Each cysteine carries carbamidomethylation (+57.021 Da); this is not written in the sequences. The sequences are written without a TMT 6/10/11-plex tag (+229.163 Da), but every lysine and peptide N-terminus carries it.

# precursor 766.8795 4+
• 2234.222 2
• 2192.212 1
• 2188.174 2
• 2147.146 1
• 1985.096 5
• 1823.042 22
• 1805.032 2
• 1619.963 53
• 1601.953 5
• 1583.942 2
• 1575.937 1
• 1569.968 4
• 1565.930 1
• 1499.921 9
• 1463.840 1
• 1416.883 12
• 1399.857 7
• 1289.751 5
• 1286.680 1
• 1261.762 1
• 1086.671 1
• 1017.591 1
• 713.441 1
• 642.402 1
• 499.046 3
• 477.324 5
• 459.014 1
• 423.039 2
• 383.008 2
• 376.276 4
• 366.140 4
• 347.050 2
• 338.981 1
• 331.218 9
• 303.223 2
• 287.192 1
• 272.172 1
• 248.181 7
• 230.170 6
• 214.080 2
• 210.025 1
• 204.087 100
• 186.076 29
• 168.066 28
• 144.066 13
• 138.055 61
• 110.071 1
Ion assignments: 376.276 is y_1 | 477.324 is y_2 | 1086.671 is y_8 | 331.218 is b_1 | 642.402 is b_4 | 713.441 is b_5 | 287.192 is y_3-NH3²⁺ | 303.223 is a_1 | 138.055 is HexNAc fragment | 144.066 is HexNAc fragment | 168.066 is HexNAc-2H2O | 186.076 is HexNAc-H2O | 204.087 is HexNAc | 366.140 is HexHexNAc | 1416.883 is Y0 | 1619.963 is Y1 | 1823.042 is Y2 | 1985.096 is Y3 | 2147.146 is Y4 | 230.170 is whole tag
Possible sequences: {"TPLTANITK plus an N-glycan near 1648 Da; its composition is open": 0.90}

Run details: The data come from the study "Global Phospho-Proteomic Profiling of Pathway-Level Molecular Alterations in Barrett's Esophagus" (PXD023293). The sample was sourced from Homo sapiens. Conditions of this sample: material: esophageal biopsy; multiplexed: Barrett's esophagus, paired adjacent normal and non-Barrett's control biopsies. Digest: trypsin. Acquisition instrument: Q Exactive HF-X. Note that fragments of known charge are reported as if singly charged.